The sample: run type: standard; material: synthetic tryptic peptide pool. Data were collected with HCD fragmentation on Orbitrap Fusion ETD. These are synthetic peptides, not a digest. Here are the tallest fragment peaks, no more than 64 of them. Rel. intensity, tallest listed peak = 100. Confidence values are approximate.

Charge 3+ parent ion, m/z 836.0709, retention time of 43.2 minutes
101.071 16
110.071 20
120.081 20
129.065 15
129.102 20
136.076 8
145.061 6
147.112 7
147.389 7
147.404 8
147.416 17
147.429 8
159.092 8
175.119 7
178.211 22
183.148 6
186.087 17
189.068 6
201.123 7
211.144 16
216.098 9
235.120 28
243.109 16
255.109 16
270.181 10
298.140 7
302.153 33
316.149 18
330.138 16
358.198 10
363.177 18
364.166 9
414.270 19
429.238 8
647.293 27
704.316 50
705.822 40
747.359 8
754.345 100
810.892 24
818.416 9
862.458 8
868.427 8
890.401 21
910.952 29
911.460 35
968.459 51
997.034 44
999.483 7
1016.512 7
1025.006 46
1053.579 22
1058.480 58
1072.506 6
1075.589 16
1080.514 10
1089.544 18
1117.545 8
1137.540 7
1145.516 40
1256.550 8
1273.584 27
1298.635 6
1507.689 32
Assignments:
y1 +K 147.112
y3 +GC[Carbamidomethyl] 364.166
y5 +PW 647.293
y6 +G 704.316
y7 +W 890.401
y9 +PA 1058.480
y10 +S 1145.516
y11 +Q 1273.584
y12++ +H 705.822
y13 +P 1507.689
y13++ 754.345
y14++ +L 810.892
y16++ +SI 910.952
y17++ +D 968.459
y18++ +L 1025.006
y20++ +GQ 1117.545
b2 +AG 129.065
b3 +S 216.098
b5 +GG 330.138
y1-H2O 129.102
y11-NH3 1256.550
y18-NH3++ 1016.512
y19-NH3++ 1080.514
y21-NH3++ 1137.540
b4-H2O 255.109
b10-H2O 868.427
a2 101.071
GS internal 145.061
LP-CO internal 183.148
GQ internal 186.087
SI internal 201.123
LP internal 211.144
PH internal 235.120
GGQ internal 243.109
LDS-H2O internal 298.140
LDS internal 316.149
PHQ internal 363.177
LDSI internal 429.238
H immonium 110.071
W immonium 159.092
y16++ 13C 911.460
Potential peptides:
1. AGSGGQLDSILPHQSPAWGPWGC[Carbamidomethyl]K [almost certain]
Molecular formula: C111H164N32O33S
Theoretical neutral mass: 2505.1859 Da
Error: +2.0 ppm
Matched intensity: 74%
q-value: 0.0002
Precursor neutral mass: 2505.191 Da
Order taken from the database: A1-G2, S9-I10, P16-A17, P20-W21, G22-C23